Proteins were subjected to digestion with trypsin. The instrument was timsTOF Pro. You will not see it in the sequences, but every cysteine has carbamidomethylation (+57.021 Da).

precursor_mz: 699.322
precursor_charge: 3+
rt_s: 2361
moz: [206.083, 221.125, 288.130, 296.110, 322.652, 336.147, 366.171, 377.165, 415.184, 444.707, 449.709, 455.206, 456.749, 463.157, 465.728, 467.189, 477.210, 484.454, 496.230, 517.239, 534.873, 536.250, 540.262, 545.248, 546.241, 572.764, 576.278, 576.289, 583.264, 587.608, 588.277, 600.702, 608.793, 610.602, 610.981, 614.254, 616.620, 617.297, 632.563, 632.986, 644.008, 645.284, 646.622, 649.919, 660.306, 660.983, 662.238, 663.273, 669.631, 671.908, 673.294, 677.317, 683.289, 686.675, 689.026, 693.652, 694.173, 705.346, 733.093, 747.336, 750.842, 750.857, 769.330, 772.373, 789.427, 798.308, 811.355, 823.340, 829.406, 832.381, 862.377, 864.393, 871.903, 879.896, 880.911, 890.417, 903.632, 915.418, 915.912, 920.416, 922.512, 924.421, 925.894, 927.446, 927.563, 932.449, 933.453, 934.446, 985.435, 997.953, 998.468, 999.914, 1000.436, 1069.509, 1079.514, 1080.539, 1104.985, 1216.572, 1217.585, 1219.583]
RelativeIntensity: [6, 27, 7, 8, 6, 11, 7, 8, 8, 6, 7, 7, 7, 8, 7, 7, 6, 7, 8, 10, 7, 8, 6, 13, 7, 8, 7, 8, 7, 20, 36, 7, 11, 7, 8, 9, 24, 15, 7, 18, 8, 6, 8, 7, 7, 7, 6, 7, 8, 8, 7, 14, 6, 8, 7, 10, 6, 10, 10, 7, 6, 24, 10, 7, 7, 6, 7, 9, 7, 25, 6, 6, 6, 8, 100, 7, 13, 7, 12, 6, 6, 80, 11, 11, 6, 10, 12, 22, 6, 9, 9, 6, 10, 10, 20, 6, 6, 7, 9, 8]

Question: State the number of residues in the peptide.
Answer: Length: 16 residues.

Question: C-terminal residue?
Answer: R, arginine.

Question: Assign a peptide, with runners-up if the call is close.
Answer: TFSPYFHHFVEQCLQR
ID confidence: 0.99

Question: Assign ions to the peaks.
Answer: 221.125 a(2), 336.147 b(3), 540.262 y(8)++, 576.289 y(4), 587.608 y(13)+++, 608.793 y(9)++, 616.620 y(14)+++, 677.317 y(10)++, 693.652 precursor-NH3+++, 750.857 y(11)++, 832.381 y(12)++, 862.377 b(7)-H2O, 871.903 y(13)-H2O++, 880.911 y(13)++, 915.418 y(7)-NH3, 915.912 y(14)-NH3++, 924.421 y(14)++, 932.449 y(7), 933.453 y(7) 13C, 997.953 y(15)++, 1079.514 y(8), 1216.572 y(9), 1217.585 y(9) 13C